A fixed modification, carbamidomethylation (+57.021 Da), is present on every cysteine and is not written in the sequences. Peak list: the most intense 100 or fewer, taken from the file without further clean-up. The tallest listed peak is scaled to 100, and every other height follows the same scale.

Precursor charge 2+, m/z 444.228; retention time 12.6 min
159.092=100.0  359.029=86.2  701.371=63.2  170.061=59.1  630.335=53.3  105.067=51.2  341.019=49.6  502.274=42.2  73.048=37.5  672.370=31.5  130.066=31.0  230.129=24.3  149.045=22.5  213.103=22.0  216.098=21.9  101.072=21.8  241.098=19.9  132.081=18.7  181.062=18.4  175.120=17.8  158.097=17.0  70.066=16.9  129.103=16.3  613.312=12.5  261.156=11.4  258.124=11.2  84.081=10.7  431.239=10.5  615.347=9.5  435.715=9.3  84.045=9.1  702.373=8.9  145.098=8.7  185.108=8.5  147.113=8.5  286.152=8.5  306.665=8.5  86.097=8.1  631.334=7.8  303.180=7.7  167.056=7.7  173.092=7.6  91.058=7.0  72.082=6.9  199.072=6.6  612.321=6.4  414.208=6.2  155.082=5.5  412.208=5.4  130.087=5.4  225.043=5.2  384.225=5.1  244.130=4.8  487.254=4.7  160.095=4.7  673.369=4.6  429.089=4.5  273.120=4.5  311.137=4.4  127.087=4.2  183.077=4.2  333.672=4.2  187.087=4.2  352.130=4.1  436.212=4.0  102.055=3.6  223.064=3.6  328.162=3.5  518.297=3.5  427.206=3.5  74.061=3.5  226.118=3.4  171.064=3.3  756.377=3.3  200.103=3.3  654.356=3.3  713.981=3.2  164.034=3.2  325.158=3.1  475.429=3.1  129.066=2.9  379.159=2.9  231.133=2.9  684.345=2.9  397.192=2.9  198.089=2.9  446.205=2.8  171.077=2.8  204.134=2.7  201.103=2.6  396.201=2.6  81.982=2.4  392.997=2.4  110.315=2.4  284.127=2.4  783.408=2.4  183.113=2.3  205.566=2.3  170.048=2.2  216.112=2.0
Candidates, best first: {"WAQAQQR": "99%"}
Share of listed intensity explained: 35%
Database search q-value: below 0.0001
Source protein: Ribosomal protein S15 (FUG_LOCUS562327, A0A2H3HJT3)
Position in protein: 54-60
Species: Gibberella zeae
Residues the ladder does not order: none
Peak annotations:
159.092,imm W
701.371,y6
630.335,y5
502.274,y4
230.129,a2
101.072,imm Q
175.120,y1
613.312,y5-NH3
258.124,b2
431.239,y3
435.715,precursor-NH3 2+
84.045,imm Q-NH3
702.373,y6 13C
286.152,y2-NH3
631.334,y5 13C
303.180,y2
414.208,y3-NH3
160.095,imm W 13C
436.212,precursor-NH3 2+ 13C
328.162,QAQ internal
231.133,a2 13C
684.345,y6-NH3

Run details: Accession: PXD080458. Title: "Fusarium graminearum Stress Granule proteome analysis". Derived from Fusarium graminearum. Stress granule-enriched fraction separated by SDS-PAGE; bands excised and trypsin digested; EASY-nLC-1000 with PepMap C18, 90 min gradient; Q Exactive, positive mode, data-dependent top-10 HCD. The digestion used trypsin. What were the spectra measured on? Q Exactive.